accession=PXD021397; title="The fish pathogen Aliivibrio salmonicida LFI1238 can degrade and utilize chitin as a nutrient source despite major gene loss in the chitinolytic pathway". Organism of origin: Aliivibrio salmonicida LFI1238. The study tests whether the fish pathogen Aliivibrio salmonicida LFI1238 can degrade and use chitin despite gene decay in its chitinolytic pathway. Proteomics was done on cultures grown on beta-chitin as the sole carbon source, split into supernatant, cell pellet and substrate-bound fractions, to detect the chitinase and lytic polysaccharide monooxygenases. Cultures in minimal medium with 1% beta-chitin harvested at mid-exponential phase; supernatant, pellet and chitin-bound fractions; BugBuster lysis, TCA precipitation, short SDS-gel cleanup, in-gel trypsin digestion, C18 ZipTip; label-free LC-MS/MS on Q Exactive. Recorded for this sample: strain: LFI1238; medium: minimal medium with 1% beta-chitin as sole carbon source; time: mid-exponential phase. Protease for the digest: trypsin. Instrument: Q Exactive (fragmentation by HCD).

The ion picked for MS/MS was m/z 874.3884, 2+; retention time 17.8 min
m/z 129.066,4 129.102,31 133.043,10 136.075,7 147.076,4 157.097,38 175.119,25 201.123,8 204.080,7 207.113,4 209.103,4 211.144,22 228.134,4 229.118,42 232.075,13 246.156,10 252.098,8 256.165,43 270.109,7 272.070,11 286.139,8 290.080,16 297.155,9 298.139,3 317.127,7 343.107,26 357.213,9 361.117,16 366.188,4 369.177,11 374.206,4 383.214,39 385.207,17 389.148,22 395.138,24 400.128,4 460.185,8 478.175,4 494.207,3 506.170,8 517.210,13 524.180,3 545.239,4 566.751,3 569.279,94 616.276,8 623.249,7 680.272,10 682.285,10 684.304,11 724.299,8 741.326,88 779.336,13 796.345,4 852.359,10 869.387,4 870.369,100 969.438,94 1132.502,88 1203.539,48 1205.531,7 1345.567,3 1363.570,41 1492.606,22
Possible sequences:
  GVVEC[+57.0215]AYVEGN[+0.9840]GEHAR	almost certain
Chemical formula: C72H110N22O27S
Calculated monoisotopic mass: 1746.7631 Da
Backbone bonds with an ion: 13 of 15
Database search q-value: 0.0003
Protein: Malate dehydrogenase (mdh, B6EL39)
Protein's organism: Aliivibrio salmonicida
Measured neutral mass: 1746.762 Da
Stretches of unproven order: G1-V2, G12-E13
Matched peaks: a2 at 129.102, imm. C(cam) at 133.043, imm. Y at 136.075, b2 at 157.097, y1 at 175.119, int VE-CO at 201.123, int C[+57.0215]A-CO at 204.080, int HA at 209.103, int VE at 229.118, int C[+57.0215]A at 232.075, y2 at 246.156, b3 at 256.165, int EC[+57.0215]-H2O at 272.070, int VEG at 286.139, int EC[+57.0215] at 290.080, int EC[+57.0215]A-H2O at 343.107, a4 at 357.213, int EC[+57.0215]A at 361.117, y3-NH3 at 366.188, y3 at 383.214, b4 at 385.207, int VEC[+57.0215] at 389.148, int C[+57.0215]AY at 395.138, int VEC[+57.0215]A at 460.185, int C[+57.0215]AYV at 494.207, int EC[+57.0215]AY at 524.180, b5 at 545.239, y10²⁺ at 566.751, y5 at 569.279, b6 at 616.276, y12²⁺ at 682.285, y6 at 684.304, y7-NH3 at 724.299, y7 at 741.326, b7 at 779.336, y14²⁺ at 796.345, y8-H2O at 852.359, y8 at 870.369, y9 at 969.438, y10 at 1132.502, y11 at 1203.539, y12-H2O at 1345.567, y12 at 1363.570, y13 at 1492.606